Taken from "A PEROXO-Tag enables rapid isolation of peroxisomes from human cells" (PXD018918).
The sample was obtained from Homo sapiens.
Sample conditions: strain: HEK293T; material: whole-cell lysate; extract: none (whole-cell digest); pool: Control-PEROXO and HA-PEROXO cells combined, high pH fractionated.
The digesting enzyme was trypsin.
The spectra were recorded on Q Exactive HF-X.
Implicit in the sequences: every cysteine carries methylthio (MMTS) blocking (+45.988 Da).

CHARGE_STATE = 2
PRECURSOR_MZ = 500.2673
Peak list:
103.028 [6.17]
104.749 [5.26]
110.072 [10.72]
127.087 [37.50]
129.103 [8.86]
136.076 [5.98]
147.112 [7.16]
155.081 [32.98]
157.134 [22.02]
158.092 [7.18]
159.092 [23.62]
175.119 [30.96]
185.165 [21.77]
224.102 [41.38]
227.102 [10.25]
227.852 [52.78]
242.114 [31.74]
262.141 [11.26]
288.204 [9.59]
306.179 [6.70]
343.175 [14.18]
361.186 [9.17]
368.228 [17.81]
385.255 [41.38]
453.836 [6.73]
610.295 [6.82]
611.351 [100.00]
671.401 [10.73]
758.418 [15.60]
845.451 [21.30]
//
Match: GPSFPEPLR (confidence 0.99)
Molecular formula: C46H70N12O13
Mass error: +1.5 ppm
Matched intensity: 64%
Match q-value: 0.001
From protein: Uroporphyrinogen decarboxylase (UROD, P06132)
Protein positions: 105-113
Measured neutral mass: 998.520 Da
Ion assignments: 127.087 -> a2, 155.081 -> b2, 158.092 -> y1-17, 175.119 -> y1, 224.102 -> b3-18, 227.102 -> internal PE, 242.114 -> b3, 288.204 -> y2, 306.179 -> y5^2+, 368.228 -> y3-17, 385.255 -> y3, 611.351 -> y5, 758.418 -> y6, 845.451 -> y7